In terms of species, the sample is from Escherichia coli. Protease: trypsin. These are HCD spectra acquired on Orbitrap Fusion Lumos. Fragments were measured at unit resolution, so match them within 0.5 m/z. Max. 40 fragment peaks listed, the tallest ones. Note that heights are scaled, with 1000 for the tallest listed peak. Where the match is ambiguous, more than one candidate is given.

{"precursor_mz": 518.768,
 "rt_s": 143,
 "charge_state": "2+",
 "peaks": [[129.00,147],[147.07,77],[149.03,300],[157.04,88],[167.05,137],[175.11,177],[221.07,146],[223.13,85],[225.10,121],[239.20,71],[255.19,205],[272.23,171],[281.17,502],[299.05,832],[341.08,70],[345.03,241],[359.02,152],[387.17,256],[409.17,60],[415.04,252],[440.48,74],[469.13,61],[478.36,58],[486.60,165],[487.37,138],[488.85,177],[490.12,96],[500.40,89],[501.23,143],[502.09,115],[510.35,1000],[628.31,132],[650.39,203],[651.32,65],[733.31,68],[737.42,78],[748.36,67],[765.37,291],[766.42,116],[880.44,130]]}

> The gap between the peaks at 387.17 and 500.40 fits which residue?
Difference 113.23, in line with leucine or isoleucine (L/I) (residue mass 113.08).

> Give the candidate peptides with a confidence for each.
RDDLQHPR [99%]

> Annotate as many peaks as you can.
175.11 (y1+) | 409.17 (y3+) | 650.39 (y5+) | 880.44 (y7+) | 387.17 (b3+) | 500.40 (b4+) | 628.31 (b5+) | 157.04 (y1-H2O+) | 129.00 (a1+) | 737.42 (a6+) | 255.19 (y2-NH3+ or b2-NH3+) | 272.23 (y2+ or b2+) | 765.37 (y6+ or b6+) | 651.32 (y5+ iso1)

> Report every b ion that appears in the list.
b3, b4 and b5.

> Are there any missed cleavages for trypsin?
Missed cleavages: 1; C-terminal to R1.